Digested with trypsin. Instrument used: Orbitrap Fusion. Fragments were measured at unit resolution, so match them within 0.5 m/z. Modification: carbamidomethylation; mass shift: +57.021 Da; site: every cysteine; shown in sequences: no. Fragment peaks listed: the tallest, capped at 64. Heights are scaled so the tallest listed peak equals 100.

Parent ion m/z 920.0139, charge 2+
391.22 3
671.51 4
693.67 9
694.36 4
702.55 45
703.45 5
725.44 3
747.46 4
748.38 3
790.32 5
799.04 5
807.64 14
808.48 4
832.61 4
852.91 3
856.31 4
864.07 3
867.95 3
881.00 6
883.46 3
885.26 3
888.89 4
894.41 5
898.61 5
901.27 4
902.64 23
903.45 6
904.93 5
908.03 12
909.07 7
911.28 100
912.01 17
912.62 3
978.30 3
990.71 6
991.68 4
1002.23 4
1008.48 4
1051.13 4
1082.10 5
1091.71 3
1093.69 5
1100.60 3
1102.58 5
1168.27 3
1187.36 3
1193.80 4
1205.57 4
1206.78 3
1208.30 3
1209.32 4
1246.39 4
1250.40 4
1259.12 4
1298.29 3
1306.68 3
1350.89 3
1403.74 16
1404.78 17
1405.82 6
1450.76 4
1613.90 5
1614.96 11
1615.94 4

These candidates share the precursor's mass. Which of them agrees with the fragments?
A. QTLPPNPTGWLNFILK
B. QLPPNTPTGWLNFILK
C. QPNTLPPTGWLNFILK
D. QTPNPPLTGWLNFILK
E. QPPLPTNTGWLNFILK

The peptide is QPPLPTNTGWLNFILK (E). Totals of matched b and y ions: 6 for A, 9 for B, 8 for C, 6 for D and 11 for E.

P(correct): 0.99
Fragment assignments: y12-H2O^2 at 693.67, y12^2 at 702.55, y6 at 747.46, y14^2 at 807.64, precursor-H2O^2 at 911.28, y8 at 990.71, y8 iso1 at 991.68, y9 at 1091.71, y11 at 1306.68, y12 at 1403.74, y12 iso1 at 1404.78, y14 at 1613.90